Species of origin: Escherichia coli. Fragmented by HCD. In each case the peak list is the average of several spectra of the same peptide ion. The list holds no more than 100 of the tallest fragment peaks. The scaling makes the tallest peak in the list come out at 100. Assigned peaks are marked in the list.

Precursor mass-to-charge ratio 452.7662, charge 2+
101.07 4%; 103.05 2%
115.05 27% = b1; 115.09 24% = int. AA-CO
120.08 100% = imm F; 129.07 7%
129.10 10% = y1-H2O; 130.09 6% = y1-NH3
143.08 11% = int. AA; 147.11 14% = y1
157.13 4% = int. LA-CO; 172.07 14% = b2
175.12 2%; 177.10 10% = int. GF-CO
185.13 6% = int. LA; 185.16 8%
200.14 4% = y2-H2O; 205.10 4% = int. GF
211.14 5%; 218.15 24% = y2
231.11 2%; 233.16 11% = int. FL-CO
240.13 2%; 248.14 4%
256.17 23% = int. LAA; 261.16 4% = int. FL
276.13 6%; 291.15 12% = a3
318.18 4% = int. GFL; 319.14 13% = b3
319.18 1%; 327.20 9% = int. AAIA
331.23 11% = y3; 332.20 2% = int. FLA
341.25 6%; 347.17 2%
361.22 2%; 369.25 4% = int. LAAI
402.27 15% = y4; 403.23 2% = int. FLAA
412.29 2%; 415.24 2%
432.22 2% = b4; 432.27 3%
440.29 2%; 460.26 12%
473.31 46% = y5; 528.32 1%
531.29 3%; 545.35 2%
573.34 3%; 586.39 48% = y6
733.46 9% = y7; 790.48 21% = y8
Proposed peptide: [Carbamyl]-AGFLAAIAK
Posterior probability: 0.99
Modifications: carbamylation on the N-terminus
Elemental formula: C42H69N11O11
Calculated mass: 903.5178 Da
Protein: Aconitate hydratase B (acnB, P36683)
Location: 65-73